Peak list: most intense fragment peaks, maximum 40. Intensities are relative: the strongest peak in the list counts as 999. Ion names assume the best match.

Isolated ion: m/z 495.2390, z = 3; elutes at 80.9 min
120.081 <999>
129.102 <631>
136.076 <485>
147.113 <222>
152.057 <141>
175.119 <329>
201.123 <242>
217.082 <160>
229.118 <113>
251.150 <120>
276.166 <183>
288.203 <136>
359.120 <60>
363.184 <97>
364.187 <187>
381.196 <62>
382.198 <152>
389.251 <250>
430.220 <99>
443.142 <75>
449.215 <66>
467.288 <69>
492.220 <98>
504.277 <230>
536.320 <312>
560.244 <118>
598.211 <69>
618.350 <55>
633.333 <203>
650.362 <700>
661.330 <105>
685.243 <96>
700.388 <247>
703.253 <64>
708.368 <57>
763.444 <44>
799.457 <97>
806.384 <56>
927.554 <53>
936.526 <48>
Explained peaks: y1 +R = 175.119, y2 +T = 276.166, y3 +L = 389.251, y4 +F = 536.320, y5 +N = 650.362, y6 +I = 763.444, b3 +QDD = 359.120, y5-NH3 = 633.333, b4-NH3 = 443.142, b7-H2O = 703.253, internal SI = 201.123, internal DT = 217.082, imm(F) = 120.081
Peptide candidates:
* QDDTSSSINFLTR: 99%
Matched intensity: 48% | Backbone bonds with an ion: 7 of 12 | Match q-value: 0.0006

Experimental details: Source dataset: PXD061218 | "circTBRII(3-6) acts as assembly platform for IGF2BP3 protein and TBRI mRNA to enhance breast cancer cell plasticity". The sample was taken from Homo sapiens. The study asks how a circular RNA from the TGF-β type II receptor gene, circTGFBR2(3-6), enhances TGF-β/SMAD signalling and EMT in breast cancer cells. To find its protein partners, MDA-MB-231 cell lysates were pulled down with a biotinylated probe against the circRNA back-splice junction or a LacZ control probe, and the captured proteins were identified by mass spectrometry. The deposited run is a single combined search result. Conditions of this sample: strain: MDA-MB-231; material: cell lysate; extract: RNA pull-down with biotinylated antisense probe, on-bead tryptic digest. The proteins were cleaved with trypsin. The instrument in this experiment was Orbitrap Exploris 480; ions were fragmented by HCD.